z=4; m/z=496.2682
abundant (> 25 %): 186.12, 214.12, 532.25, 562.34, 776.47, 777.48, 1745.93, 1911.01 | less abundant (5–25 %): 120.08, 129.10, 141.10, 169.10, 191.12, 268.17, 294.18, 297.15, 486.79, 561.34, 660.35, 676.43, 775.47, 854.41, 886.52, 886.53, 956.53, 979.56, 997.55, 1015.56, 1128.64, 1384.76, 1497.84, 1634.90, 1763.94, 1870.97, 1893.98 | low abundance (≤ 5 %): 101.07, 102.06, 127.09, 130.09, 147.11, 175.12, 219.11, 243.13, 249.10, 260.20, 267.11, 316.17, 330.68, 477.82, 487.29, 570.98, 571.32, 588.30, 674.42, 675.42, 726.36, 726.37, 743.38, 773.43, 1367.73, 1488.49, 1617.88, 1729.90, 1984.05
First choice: AFEHLQQLELIKPMER [99%]
Modifications: none
Elemental formula: C89H144N24O25S
Precursor error: -0.9 ppm
Share of listed intensity explained: 34%
Bond coverage: 13 of 15
Protein match: Origin recognition complex subunit 4 (ORC4, O43929)
Measured neutral mass: 1981.044 Da
Peaks accounted for:
175.12  y1
532.25  y4
660.35  y5
330.68  y5(2+)
773.43  y6
886.52  y7
1015.56  y8
1128.64  y9
1384.76  y11
1497.84  y12
1634.90  y13
1763.94  y14
1911.01  y15
219.11  b2
726.36  b6
854.41  b7
997.55  y8-H2O
1367.73  y11-NH3
1617.88  y13-NH3
1745.93  y14-H2O
1893.98  y15-NH3
191.12  a2
101.07  imm. Q
102.06  imm. E
120.08  imm. F

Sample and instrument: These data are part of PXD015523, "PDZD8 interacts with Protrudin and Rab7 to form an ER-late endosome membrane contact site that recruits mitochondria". Origin (species): Homo sapiens. Experimental condition: strain: HCT116; material: cells; treatment: DSP crosslinking; extract: immunoprecipitation, on-bead tryptic digest. Digestion protease: trypsin. Mass spectrometer used: Q Exactive Plus. Processing: isotope clusters collapsed and converted to charge 1; other peaks left as measured.